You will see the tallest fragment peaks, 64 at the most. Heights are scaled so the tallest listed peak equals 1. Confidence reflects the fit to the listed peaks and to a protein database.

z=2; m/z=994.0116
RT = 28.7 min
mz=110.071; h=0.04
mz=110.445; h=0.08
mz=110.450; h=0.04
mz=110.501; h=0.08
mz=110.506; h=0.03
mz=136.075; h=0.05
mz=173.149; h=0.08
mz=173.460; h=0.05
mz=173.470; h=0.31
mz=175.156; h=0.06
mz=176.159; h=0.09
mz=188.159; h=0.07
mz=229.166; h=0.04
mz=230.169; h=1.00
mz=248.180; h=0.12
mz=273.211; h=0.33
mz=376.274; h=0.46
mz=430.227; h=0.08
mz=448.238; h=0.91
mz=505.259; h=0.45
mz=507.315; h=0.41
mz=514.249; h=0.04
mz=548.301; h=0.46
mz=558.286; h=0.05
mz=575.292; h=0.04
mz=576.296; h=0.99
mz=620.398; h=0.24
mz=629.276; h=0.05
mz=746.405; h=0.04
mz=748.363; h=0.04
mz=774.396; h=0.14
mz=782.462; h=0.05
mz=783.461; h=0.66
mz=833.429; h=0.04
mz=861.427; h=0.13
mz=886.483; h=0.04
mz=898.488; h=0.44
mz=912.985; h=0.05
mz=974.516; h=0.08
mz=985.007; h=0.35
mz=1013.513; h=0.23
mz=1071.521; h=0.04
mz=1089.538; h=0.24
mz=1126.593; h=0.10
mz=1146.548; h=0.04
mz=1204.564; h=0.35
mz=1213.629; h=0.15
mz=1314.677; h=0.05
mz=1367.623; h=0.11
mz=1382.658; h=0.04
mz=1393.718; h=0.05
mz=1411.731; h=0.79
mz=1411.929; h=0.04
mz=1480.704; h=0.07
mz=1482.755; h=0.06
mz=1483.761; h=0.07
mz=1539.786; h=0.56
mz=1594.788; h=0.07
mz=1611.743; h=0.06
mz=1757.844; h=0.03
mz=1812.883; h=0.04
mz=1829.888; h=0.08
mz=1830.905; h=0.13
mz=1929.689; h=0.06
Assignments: 136.075: Imm-Y; 230.169: whole tag; 376.274: y1; 448.238: b1; 505.259: b2; 507.315: y2; 514.249: PTSLD internal; 548.301: a3; 558.286: b3-H2O; 576.296: b3; 620.398: y3; 629.276: PTSLDD internal; 746.405: a5; 774.396: b5; 783.461: y4; 833.429: a6; 861.427: b6; 898.488: y5; 974.516: b7; 985.007: precursor-H2O++; 1013.513: y6; 1071.521: b8-H2O; 1089.538: b8; 1126.593: y7; 1204.564: b9; 1213.629: y8; 1314.677: y9; 1367.623: b10; 1393.718: y10-H2O; 1411.731: y10; 1480.704: b11; 1482.755: y11; 1483.761: y11 isotope; 1539.786: y12; 1611.743: b12
Likeliest peptide: (+229.16)-W(+31.99)GAPTSLDDYLMK(+229.16)
Chance of being right: 90%
Also possible: nothing close
Modifications: a TMT 6/10/11-plex tag on the N-terminus, dioxidation on W1 and a TMT 6/10/11-plex tag on K13; Formula: C84[13C]8H141N17[15N]2O27S; Theoretical neutral mass: 1986.0174 Da; Precursor error: -4.4 ppm; Bonds covered: 12 of 12; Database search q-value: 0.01; From protein: Hydrolase-like protein (CTHT_0049390, G0SB94); Organism: Chaetomium thermophilum; Order taken from the database: none

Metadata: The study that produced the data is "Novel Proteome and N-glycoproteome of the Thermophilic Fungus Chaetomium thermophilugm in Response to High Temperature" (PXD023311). Material from Thermochaetoides thermophila was analysed. Recorded for this sample: strain: CGMCC 3.17990; material: mycelium; medium: CCM medium; time: 3 days growth; temperature: 30, 50 and 55 °C mixed in one TMT set; fraction: 5. Protein digestion was performed with trypsin. Setup: Q Exactive Plus, HCD.